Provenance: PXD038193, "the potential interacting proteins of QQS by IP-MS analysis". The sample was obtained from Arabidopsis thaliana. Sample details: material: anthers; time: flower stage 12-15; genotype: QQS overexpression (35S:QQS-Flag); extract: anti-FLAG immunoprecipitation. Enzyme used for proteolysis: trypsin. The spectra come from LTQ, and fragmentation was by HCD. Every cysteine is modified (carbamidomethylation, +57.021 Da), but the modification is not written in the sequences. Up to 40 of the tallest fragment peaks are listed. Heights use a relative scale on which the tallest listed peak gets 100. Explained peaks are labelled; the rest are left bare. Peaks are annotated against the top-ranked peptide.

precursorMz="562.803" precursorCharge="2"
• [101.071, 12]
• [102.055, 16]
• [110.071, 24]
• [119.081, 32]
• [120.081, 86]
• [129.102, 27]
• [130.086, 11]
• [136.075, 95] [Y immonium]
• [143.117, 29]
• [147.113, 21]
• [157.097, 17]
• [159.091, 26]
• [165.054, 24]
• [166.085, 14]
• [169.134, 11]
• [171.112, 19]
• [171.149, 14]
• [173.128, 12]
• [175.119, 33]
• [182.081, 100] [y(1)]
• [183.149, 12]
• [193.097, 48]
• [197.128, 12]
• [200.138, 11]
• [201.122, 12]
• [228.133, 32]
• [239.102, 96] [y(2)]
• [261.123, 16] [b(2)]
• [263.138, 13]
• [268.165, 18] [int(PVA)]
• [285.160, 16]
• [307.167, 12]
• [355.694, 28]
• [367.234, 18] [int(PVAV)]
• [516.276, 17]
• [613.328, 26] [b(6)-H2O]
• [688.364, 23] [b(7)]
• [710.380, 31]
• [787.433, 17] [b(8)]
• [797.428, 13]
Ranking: {"YPVAVTGVVGY": 0.99}
Mods: none; Share of listed intensity explained: 37%; Cleavages seen: 5 of 10; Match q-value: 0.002; Observed mass: 1123.591 Da